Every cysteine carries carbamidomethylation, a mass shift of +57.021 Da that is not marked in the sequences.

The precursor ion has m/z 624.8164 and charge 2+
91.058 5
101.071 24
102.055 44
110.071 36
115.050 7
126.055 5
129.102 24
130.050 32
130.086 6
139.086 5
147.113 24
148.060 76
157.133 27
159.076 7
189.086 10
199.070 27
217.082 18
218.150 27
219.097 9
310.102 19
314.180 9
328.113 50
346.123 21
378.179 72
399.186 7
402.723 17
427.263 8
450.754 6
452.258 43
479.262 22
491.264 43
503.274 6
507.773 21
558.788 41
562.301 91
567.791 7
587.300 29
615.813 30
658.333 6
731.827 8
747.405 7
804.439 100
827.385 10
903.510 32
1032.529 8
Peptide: ESEVK[+114.0429]ALCAK
Reliability: 99%
Chemical formula: C51H89N15O19S
Backbone bonds with an ion: 8 of 9
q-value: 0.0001
Source protein: Serine/threonine-protein phosphatase 4 catalytic subunit (Ppp4c, P97470)
Residues whose order the peaks leave open: E1-S2
Peak identities:
102.06 → a1
129.10 → y1-H2O
130.09 → y1-NH3
147.11 → y1
189.09 → a2
199.07 → b2-H2O
217.08 → b2
218.15 → y2
314.18 → internal K[+114.0429]A
328.11 → b3-H2O
346.12 → b3
378.18 → y3
402.72 → y6 2+
427.26 → internal K[+114.0429]AL
452.26 → y7 2+
491.26 → y4
507.77 → y8-H2O 2+
562.30 → y5
587.30 → internal K[+114.0429]ALC
615.81 → prec-H2O 2+
804.44 → y6
903.51 → y7

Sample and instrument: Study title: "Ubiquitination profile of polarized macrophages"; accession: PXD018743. Source organism: Mus musculus. Experimental condition: material: macrophages; treatment: vehicle (PBS); extract: K-ε-GG ubiquitin remnant peptide enrichment. Peptides were generated by digestion with trypsin. Acquired on Q Exactive with HCD.